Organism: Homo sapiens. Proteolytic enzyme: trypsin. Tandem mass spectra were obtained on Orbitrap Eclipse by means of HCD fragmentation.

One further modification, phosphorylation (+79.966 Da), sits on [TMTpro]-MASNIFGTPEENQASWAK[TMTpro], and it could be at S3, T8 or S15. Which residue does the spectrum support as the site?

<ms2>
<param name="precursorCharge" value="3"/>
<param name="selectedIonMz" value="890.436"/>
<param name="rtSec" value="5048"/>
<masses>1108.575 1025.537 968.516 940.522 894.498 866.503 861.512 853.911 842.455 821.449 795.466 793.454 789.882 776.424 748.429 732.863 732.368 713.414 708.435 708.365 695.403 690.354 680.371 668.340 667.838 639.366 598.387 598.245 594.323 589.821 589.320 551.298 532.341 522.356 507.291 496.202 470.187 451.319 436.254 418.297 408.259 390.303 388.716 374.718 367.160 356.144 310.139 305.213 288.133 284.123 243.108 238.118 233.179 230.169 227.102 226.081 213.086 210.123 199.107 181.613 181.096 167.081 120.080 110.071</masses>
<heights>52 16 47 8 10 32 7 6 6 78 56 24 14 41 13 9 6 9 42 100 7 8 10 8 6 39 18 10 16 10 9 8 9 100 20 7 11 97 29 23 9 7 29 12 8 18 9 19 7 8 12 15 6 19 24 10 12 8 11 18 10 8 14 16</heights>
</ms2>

Compatible with b4 at 708.365, b5 at 821.449 and b6 at 968.516: T8. Not compatible: S3. Evidence: y10^2 at 732.368, y4 at 795.466 and y5 at 866.503. Fits T8. Does not fit S15. Site assignment: T8 ([TMTpro]-MASNIFGT[Phospho]PEENQASWAK[TMTpro]).

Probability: 99%
Fragment assignments: 522.356 y2, 708.365 b4, 451.319 y1, 821.449 b5, 795.466 y4, 1108.575 b8-98, 968.516 b6, 708.435 y3, 866.503 y5, 436.254 b1, 793.454 a5, 227.102 internal PE, 507.291 b2, 305.213 cleaved tag, 356.144 internal PEE, 594.323 b3, 1025.537 b7, 120.080 imm. F, 243.108 internal NQ, 199.107 internal PE-28, 470.187 internal PEEN, 680.371 a4, 598.245 internal PEENQ, 732.863 y10^2 13C, 408.259 a1, 690.354 b4-18, 940.522 a6, 732.368 y10^2